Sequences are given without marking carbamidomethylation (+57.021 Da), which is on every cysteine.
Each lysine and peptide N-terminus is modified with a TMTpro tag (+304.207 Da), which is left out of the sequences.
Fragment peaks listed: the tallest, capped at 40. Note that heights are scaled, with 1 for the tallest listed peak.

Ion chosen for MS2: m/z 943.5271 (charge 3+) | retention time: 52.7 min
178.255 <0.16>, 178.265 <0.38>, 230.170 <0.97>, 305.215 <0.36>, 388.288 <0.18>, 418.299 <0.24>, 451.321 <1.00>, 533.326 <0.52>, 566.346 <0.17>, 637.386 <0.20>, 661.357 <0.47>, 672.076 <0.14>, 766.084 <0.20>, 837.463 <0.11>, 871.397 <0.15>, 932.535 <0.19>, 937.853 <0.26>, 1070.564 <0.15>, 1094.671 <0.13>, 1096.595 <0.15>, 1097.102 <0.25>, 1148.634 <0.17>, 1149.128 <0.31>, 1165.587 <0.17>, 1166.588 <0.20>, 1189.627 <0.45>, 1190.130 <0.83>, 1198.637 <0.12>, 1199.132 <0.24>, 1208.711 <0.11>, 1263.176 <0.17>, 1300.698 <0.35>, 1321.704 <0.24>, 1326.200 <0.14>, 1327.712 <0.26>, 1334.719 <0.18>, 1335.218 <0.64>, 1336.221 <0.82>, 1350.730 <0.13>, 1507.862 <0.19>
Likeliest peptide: LDKENAIDRAEQAEADK [0.50]; LDKENALDRAEQAEADK [0.50]
The I/L forms fit the peaks equally well.
Assignments for the first candidate: 305.215: intact tag, 418.299: b1, 451.321: y1, 533.326: b2, 566.346: y2, 637.386: y3, 661.357: y9^2, 766.084: y15^3, 837.463: y5, 937.853: p-NH3^3, 1094.671: b4, 1096.595: b14^2, 1097.102: b14^2+i, 1148.634: y15^2, 1149.128: y15^2+i, 1189.627: b16^2, 1190.130: b16^2+i, 1208.711: b5, 1321.704: y9, 1507.862: b8

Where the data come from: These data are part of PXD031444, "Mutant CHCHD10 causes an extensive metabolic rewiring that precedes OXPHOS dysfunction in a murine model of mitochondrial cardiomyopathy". The sample was obtained from Mus musculus. Recorded for this sample: material: heart. The digestion used trypsin. Which instrument and fragmentation? Orbitrap Fusion Lumos and HCD.